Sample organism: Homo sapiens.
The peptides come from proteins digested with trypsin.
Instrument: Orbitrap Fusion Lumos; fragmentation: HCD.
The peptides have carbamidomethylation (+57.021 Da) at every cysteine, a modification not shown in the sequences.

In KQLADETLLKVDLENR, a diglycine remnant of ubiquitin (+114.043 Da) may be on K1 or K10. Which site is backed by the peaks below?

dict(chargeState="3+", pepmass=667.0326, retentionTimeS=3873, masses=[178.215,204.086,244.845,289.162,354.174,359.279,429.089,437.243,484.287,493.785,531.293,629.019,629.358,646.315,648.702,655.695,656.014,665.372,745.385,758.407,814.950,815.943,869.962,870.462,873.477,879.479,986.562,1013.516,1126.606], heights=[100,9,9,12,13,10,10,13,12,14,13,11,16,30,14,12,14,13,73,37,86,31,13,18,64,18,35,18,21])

There is a fit between y13++ at 758.407, y14++ at 814.950 and y7 at 873.477 and K1, and none between y13++ at 758.407, y14++ at 814.950 and y7 at 873.477 and K10. Localized to K1: K[+114.0429]QLADETLLKVDLENR.

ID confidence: 99%
Fragment matches: 289.162 y2 +NR, 531.293 y4 +LE, 646.315 y5 +D, 745.385 y6 +V, 873.477 y7 +K, 437.243 y7++, 986.562 y8 +L, 493.785 y8++, 665.372 y11++ +ETL, 758.407 y13++ +AD, 814.950 y14++ +L, 484.287 b3 +K[+114.0429]QL, 1013.516 b8, 1126.606 b9 +L, 869.962 y15-H2O++, 870.462 y15-NH3++, 354.174 b2-NH3